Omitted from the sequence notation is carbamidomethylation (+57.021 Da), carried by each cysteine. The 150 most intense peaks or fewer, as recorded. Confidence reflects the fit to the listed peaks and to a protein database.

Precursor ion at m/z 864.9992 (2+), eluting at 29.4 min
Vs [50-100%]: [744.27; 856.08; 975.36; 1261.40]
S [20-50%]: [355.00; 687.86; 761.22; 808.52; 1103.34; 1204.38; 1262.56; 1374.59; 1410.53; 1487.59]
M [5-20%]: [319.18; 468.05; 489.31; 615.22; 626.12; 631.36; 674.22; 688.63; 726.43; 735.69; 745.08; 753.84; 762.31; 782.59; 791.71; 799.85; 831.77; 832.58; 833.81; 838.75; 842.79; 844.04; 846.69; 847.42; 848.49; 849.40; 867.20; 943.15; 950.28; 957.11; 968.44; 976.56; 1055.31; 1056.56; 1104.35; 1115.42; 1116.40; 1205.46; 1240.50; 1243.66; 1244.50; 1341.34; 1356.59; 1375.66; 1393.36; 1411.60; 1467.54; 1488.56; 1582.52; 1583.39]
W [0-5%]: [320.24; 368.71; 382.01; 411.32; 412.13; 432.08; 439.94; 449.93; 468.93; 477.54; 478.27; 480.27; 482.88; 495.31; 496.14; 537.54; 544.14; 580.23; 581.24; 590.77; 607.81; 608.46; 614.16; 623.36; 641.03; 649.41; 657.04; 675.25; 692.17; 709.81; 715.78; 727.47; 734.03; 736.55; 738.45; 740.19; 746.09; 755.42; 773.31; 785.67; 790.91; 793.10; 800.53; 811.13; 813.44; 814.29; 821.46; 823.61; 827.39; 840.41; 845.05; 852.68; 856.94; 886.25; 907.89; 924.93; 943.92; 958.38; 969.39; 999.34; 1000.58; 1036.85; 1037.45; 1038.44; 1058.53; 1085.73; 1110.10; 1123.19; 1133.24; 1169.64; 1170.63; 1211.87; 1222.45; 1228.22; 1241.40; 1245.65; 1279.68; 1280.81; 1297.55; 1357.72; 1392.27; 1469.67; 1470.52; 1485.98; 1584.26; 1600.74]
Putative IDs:
1. IQLIGTKLTSGQGIGDK - 0.99
Mods: none
Elemental formula: C75H133N21O25
Error: +3.3 ppm
Backbone bonds with an ion: 15 of 16
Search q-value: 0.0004
Neutral mass: 1727.984 Da
Labelled peaks: y3 319.18, b3 355.00, y4 432.08, b4 468.05, b4 iso1 468.93, y5 489.31, b6 626.12, y7 674.22, y7 iso1 675.25, y14^2 687.86, y15^2 744.27, y8 761.22, y8 iso1 762.31, y16^2 808.52, b8-H2O 849.40, prec-H2O^2 856.08, b8 867.20, b9 968.44, b9 iso1 969.39, y10 975.36, y10 iso1 976.56, b10-H2O 1037.45, b10 1055.31, y11 1103.34, y11 iso1 1104.35, y12 1204.38, y12 iso1 1205.46, b12-H2O 1222.45, b12 1240.50, b12 iso1 1241.40, y13 1261.40, y13 iso1 1262.56, b13 1297.55, y14-H2O 1356.59, y14-H2O iso1 1357.72, y14 1374.59, y14 iso1 1375.66, b14 1410.53, b14 iso1 1411.60, b15 1467.54, y15-H2O 1469.67, y15 1487.59, y15 iso1 1488.56, b16 1582.52, b16 iso1 1583.39

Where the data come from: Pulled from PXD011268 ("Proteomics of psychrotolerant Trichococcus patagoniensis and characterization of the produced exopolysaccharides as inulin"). Derived from Trichococcus patagoniensis. Sample details: strain: DSM 18806T; material: cells; treatment: growth at 30 °C; extract: French press lysate, in-gel tryptic digest; fraction: gel slice b. The digesting enzyme was trypsin. Instrument and fragmentation method: LTQ Orbitrap, CID. MS2 resolution: low (0.5 m/z tolerance).